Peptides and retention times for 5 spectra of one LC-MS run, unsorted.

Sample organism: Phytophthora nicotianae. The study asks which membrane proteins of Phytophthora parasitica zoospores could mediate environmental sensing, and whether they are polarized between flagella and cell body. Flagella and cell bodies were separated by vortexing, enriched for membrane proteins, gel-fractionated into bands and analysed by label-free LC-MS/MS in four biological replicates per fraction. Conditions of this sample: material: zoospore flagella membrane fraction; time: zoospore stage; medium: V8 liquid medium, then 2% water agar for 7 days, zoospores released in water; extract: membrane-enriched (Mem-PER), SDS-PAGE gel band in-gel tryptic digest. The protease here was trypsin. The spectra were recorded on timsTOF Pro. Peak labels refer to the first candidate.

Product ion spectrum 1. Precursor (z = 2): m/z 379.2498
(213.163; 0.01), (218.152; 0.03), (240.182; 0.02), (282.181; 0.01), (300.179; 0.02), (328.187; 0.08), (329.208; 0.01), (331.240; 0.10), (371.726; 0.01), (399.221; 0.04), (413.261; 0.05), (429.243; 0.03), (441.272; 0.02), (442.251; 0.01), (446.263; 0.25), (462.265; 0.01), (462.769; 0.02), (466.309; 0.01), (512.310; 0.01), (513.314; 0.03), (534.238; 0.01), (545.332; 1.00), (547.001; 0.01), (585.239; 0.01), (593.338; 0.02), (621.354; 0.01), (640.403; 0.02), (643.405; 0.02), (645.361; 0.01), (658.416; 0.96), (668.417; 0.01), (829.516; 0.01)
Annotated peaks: [(218.152, "y2 +AK"), (331.240, "y3 +I"), (446.263, "y4 +D"), (545.332, "y5 +V"), (658.416, "y6 +L"), (213.163, "b2 +VL"), (429.243, "y4-NH3"), (640.403, "y6-H2O"), (328.187, "LVD internal"), (441.272, "LVDI internal")]
What it could be:
* VLVDIAK: probable, 90%
RT (min): 18.2

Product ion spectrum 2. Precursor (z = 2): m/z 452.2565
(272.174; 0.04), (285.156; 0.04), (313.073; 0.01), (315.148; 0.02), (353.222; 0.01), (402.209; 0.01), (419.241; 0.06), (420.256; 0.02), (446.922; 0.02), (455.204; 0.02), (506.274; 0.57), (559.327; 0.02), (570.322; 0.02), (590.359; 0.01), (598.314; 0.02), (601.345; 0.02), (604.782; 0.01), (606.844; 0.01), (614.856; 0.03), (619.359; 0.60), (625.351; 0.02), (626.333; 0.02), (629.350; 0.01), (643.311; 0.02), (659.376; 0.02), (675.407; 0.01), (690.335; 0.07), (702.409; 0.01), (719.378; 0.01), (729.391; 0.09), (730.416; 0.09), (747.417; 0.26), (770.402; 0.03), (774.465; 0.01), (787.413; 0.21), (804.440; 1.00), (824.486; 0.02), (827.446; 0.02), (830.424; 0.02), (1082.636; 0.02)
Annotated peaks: [(272.174, "y2 +PR"), (419.241, "y3 +F"), (506.274, "y4 +S"), (619.359, "y5 +L"), (747.417, "y6 +Q"), (804.440, "y7 +G"), (285.156, "b3 +VGQ"), (729.391, "b7"), (601.345, "y5-H2O"), (787.413, "y7-NH3")]
What it could be:
* VGQLSFPR: secure, 99%
RT (min): 20.4

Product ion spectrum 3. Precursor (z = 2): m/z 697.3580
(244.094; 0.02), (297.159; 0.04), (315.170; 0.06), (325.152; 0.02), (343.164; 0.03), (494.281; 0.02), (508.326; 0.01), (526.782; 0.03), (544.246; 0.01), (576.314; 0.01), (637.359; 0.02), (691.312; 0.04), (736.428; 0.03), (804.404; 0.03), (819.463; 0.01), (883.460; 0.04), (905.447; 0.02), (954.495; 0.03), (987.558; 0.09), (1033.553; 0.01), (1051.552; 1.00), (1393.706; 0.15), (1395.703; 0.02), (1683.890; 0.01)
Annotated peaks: [(637.359, "y5"), (736.428, "y6 +V"), (883.460, "y7 +M(ox)"), (954.495, "y8 +A"), (1051.552, "y9 +P"), (244.094, "b3 +EGG"), (343.164, "b4 +V"), (819.463, "y7-CH4SO"), (987.558, "y9-CH4SO"), (1033.553, "y9-H2O"), (325.152, "b4-H2O"), (315.170, "a4"), (1393.706, "p"), (544.246, "PAM(ox)VE internal"), (691.312, "PAM(ox)VEF internal")]
What it could be:
* EGGVPAM(ox)VEFLTK: secure, 99%
RT (min): 29.3

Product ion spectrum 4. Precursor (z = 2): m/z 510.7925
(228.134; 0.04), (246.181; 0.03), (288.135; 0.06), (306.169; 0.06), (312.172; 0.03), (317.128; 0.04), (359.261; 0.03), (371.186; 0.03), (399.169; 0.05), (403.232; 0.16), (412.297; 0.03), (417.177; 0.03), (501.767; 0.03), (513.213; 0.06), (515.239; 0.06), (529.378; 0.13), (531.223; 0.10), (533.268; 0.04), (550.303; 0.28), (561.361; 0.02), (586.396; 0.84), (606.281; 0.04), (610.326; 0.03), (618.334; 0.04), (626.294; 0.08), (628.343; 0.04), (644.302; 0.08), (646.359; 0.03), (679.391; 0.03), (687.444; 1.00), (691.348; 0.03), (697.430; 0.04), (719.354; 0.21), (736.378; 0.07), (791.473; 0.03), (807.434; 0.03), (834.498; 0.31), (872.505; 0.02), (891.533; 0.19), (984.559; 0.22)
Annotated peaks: [(246.181, "y2 +VK"), (359.261, "y3 +I"), (529.378, "y5 +GL"), (586.396, "y6 +G"), (687.444, "y7 +T"), (834.498, "y8 +F"), (891.533, "y9 +G"), (417.177, "b4-H2O"), (531.223, "b6-H2O"), (644.302, "b7-H2O"), (228.134, "GGL internal")]
What it could be:
* EGFTGGLIVK: secure, 99%
RT (min): 26.2

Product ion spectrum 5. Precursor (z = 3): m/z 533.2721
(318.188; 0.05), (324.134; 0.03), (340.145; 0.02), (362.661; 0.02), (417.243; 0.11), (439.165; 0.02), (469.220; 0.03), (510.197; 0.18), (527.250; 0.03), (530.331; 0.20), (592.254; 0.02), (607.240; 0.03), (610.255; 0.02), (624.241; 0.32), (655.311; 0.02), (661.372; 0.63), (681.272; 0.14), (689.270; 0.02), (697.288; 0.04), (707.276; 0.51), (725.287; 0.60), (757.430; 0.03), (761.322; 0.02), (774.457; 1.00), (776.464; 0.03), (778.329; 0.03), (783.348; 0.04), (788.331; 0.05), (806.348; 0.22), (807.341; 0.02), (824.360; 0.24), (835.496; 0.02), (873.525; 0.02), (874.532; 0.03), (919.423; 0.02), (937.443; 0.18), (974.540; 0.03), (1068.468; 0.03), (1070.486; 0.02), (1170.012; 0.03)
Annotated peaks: [(417.243, "y4"), (530.331, "y5 +L"), (661.372, "y6 +M"), (774.457, "y7 +I"), (873.525, "y8 +V"), (324.134, "b3 +DHA"), (439.165, "b4 +D"), (510.197, "b5 +A"), (624.241, "b6 +N"), (725.287, "b7 +T"), (824.360, "b8 +V"), (937.443, "b9 +I"), (469.220, "b9^2+"), (1068.468, "b10 +M"), (757.430, "y7-NH3"), (707.276, "b7-H2O"), (806.348, "b8-H2O"), (807.341, "b8-NH3"), (919.423, "b9-H2O"), (697.288, "a7")]
What it could be:
* DHADANTVIMLVGNK: secure, 99%
RT (min): 28.0